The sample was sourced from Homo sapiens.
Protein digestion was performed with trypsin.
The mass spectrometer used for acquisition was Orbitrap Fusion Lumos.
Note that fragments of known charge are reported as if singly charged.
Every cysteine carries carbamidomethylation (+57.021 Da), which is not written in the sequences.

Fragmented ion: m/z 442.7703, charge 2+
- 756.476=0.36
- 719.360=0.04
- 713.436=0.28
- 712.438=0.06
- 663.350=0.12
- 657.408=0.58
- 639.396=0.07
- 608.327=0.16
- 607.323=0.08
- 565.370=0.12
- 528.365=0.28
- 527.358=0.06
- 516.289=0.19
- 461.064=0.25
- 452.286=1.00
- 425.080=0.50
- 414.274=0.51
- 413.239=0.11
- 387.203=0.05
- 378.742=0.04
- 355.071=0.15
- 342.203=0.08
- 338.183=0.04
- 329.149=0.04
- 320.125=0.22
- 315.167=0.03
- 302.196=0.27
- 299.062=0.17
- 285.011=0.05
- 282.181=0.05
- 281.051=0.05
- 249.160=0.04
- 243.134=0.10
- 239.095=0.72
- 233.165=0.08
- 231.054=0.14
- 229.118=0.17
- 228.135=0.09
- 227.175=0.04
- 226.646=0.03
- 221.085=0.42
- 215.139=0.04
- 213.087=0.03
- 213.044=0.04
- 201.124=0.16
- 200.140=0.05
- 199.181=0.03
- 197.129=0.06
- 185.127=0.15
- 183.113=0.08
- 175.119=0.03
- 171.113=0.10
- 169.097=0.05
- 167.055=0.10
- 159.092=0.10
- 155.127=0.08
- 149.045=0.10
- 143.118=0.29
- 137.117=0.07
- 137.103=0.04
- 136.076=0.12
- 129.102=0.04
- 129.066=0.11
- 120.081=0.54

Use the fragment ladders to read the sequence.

The neutral mass of the precursor (m/z 442.7703, 2+) is 883.526 Da.

The y series goes from the C-terminus, and its starting value is water plus a proton (19.018):
y1 155.127: +136.109 = K(+8.01)
y2 302.196: +147.069 = F
y4 528.365: +226.169 = maybe L/I + L/I
y5 657.408: +129.043 = E
y6 756.476: +99.068 = V
What is left from the last y ion to MH+: 128.06 = possibly Q, or A + G

b fragments, read from the N-terminus, starting with one proton (1.007):
b(n) 129.066: +128.059 = possibly Q, or A + G
b(n) 228.135: +99.069 = V

These singly charged ions give only part of the sequence: (128.059 Da)VE(226.169 Da)FK[Label:13C(6)15N(2)].

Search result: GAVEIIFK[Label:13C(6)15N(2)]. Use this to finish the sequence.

Gap 128.059 -> GA (128.059)
Gap 226.169 -> II (226.168)
Total: 883.526 Da calculated, 883.526 Da from the precursor.

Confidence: high, 99%
Fragment ions:
155.127 y1
302.196 y2
528.365 y4
657.408 y5
756.476 y6
378.742 y6^2+
129.066 b2
228.135 b3
137.117 y1-18
639.396 y5-18
200.140 a3
342.203 int VEI
413.239 int AVEI
120.081 imm F